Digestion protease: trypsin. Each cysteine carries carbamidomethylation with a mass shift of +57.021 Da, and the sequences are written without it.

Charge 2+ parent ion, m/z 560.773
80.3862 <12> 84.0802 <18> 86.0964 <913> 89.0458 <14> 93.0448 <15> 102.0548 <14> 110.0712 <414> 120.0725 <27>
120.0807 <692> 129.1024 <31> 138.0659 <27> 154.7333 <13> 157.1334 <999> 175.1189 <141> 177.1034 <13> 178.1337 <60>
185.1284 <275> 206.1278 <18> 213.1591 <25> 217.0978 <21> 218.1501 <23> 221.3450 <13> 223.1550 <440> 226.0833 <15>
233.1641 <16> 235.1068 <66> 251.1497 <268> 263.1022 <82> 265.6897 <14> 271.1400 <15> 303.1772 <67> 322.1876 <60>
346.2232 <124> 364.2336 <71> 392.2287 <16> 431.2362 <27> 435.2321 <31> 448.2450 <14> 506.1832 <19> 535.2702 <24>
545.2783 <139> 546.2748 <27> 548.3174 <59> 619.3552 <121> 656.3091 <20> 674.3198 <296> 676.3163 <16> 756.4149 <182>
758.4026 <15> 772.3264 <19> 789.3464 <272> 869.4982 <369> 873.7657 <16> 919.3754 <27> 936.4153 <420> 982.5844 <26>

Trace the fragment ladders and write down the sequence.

Charge 2+ and m/z 560.773 put the neutral mass of the precursor at 1119.531 Da.

The y series is read from the C-terminus and starts from water plus a proton (19.018):
y1 175.1189: +156.1011 = R
y2 303.1772: +128.0583 = Q
y3 431.2362: +128.0590 = Q
y4 545.2783: +114.0421 = N
y5 674.3198: +129.0415 = E
y6 789.3464: +115.0266 = D
y7 936.4153: +147.0689 = F
Last y -> MH+ (whole peptide): 184.12 = a gap that fits A + L/I (order open)

The steps fix [gap 184.12]FDENQQR, where a mass stands for residues that they leave open.

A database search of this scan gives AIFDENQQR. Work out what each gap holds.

- AI: calculated 184.121, observed 184.12
Total: 1119.531 Da calculated, 1119.531 Da from the precursor.

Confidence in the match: very strong
Peaks accounted for: [(86.10, "Imm-L/I"), (102.05, "Imm-E"), (120.08, "Imm-F"), (157.13, "a2+"), (175.12, "y1+"), (185.13, "b2+"), (235.11, "internal-FD-CO"), (263.10, "internal-FD"), (303.18, "y2+"), (431.24, "y3+"), (545.28, "y4+"), (656.31, "y5-H2O+"), (674.32, "y5+"), (772.33, "y6-NH3+"), (789.35, "y6+"), (936.42, "y7+")]